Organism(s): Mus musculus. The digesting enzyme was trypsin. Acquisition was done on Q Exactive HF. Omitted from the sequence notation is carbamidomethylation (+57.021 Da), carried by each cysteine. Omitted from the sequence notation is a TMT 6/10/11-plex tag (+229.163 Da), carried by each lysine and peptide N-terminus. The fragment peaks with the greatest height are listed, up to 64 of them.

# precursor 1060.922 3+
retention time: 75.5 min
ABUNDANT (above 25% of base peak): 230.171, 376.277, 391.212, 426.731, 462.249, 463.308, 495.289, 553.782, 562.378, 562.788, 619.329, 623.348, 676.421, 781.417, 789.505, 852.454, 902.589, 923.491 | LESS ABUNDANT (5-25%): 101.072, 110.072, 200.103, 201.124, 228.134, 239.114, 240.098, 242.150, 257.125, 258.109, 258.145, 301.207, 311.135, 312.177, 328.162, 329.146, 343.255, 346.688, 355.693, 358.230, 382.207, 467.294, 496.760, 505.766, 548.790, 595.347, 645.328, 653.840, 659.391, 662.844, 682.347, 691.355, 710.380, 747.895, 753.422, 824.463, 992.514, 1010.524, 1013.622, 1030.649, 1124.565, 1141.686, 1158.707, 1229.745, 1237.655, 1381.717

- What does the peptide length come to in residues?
  The peptide has 27 residues.

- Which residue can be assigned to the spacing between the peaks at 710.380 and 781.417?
  A residue mass of 71.037, that of alanine (A), matches the observed gap of 71.037.

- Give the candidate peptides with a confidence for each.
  {"AGHQSAAASNLSGLSLQEAQQILNVSK": "99%"}

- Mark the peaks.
  463.308,y2
230.171,tag ion
789.505,y5
676.421,y4
376.277,y1
426.731,b7 2+
852.454,b7
619.329,b11 2+
562.788,b10 2+
553.782,b10-H2O 2+
923.491,b8
462.249,b8 2+
781.417,b6
902.589,y6
562.378,y3
623.348,b4
495.289,b3
391.212,b6 2+
1124.565,b10
496.760,b9-H2O 2+
710.380,b5
682.347,b13-H2O 2+
505.766,b9 2+
691.355,b13 2+
382.207,b6-H2O 2+
653.840,b12-H2O 2+
258.109,internal QE
1030.649,y7
1237.655,b11
110.072,immonium H
242.150,internal LQ
311.135,internal QEA-H2O
329.146,internal QEA
101.072,immonium Q
355.693,b5 2+
240.098,internal QE-H2O
467.294,a3
1010.524,b9
662.844,b12 2+
200.103,internal AQ
753.422,a6
328.162,internal AQQ
257.125,internal QQ
201.124,internal LS
228.134,internal NL
1158.707,y8
1229.745,y9
358.230,b2
992.514,b9-H2O
659.391,y4-NH3
346.688,b5-H2O 2+
1381.717,b13
301.207,b1
258.145,internal LSG
824.463,a7
312.177,b4 2+
1013.622,y7-NH3
747.895,b14 2+
1141.686,y8-NH3

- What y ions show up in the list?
  y1, y2, y3, y4, y5, y6, y7, y8 and y9.